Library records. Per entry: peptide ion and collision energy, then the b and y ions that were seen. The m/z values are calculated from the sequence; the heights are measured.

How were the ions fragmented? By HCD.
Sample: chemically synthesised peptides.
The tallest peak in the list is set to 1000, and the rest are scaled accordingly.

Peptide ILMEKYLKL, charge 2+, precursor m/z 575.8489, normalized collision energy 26
132.102, int 40 y1
227.175, int 490 b2
260.197, int 140 y2
358.216, int 30 b3
373.281, int 20 y3
462.765, int 280 y7++
487.258, int 40 b4
510.302, int 130 b8++
519.307, int 550 y8++
536.344, int 60 y4
615.353, int 20 b5
664.439, int 110 y5
778.417, int 90 b6
891.501, int 200 b7
924.522, int 1000 y7
1019.596, int 30 b8
1037.606, int 210 y8

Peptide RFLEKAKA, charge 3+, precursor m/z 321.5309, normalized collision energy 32
218.150, int 350 y2
289.187, int 230 y3
304.177, int 1000 b2
373.221, int 50 b6++
417.261, int 470 b3
546.303, int 220 b4
674.398, int 80 b5
745.436, int 30 b6

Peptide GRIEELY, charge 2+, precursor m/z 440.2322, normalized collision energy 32
182.081, int 440 y1
214.130, int 40 b2
295.165, int 30 y2
327.214, int 20 b3
456.257, int 160 b4
585.299, int 1000 b5
698.383, int 290 b6